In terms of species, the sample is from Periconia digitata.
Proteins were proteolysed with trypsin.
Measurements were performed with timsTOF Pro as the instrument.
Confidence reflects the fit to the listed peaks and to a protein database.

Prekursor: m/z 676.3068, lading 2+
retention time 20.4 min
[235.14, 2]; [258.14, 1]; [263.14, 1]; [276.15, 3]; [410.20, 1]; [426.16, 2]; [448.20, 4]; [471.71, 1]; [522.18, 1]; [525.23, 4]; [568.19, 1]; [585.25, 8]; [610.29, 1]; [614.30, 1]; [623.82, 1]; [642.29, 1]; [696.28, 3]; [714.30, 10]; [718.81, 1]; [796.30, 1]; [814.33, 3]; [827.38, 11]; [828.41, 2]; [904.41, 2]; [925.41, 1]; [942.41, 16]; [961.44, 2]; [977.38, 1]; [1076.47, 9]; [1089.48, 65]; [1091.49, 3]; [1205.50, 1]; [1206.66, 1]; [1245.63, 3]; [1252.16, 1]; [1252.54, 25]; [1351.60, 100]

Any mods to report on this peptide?
None to report.

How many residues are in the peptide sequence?
It has 11 residues.

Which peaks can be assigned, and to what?
276.15 = y2 +EK, 448.20 = y4 +GD, 585.25 = y5 +H, 714.30 = y6 +E, 827.38 = y7 +I, 942.41 = y8 +D, 471.71 = y8++, 1089.48 = y9 +F, 1252.54 = y10 +Y, 263.14 = b2 +VY, 410.20 = b3 +F, 525.23 = b4 +D, 904.41 = b7 +IEH, 961.44 = b8 +G, 1076.47 = b9 +D, 1205.50 = b10 +E, 258.14 = y2-H2O, 696.28 = y6-H2O, 925.41 = y8-NH3, 235.14 = a2, 1351.60 = prec, 426.16 = internal-YFD

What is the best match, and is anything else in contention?
VYFDIEHGDEK [confident, 99%]

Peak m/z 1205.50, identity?
m/z 1205.50 is b10: the first 10 residues (VYFDIEHGDE), charge 1+.

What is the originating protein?
Peptidyl-prolyl cis-trans isomerase (PDIGIT_LOCUS14967, A0A9W4XZ95), residues 38 to 48.

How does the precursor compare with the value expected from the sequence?
The m/z should be 676.3119 in theory, so the error is -7.5 ppm.